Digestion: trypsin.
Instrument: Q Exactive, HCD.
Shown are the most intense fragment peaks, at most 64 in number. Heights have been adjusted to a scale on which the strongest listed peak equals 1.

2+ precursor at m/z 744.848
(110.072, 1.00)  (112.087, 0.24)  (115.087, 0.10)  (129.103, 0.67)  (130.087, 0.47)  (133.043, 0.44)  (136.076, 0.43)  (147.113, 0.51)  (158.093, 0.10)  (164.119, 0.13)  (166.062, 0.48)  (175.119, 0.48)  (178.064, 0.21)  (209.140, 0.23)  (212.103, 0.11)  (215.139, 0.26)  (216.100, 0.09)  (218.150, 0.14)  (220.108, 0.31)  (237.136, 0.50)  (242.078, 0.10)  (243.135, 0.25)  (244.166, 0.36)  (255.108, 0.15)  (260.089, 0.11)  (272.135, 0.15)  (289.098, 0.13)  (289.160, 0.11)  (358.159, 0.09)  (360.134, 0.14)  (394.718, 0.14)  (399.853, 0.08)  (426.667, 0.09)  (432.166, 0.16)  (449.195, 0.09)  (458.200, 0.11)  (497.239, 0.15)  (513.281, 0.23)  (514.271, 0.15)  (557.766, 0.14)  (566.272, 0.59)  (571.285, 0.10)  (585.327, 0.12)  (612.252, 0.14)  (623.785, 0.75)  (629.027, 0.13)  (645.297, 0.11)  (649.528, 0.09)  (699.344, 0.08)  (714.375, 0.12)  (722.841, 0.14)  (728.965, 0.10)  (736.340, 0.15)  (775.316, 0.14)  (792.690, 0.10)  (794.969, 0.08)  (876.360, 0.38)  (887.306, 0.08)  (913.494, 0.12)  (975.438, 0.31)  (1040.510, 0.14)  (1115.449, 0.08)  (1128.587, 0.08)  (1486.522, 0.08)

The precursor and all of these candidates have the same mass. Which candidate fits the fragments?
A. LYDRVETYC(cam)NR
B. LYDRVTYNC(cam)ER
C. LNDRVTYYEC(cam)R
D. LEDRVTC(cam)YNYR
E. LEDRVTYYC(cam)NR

Result: E, LEDRVTYYC(cam)NR. Totals of matched b and y ions: 5 for A, 1 for B, 1 for C, 10 for D and 14 for E.

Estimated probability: 99%
Labelled peaks:
y1	175.12
y2	289.16
y3	449.20
y4	612.25
y5	775.32
y6	876.36
y7	975.44
y8^2+	566.27
y9^2+	623.79
b2	243.14
b3	358.16
b4	514.27
b6	714.38
b8	1040.51
y1-NH3	158.09
y2-NH3	272.14
y3-NH3	432.17
y8-NH3^2+	557.77
b4-NH3	497.24
a2	215.14
prec-NH3^2+	736.34
immonium R-NH3	112.09
immonium C(cam)	133.04
immonium Y	136.08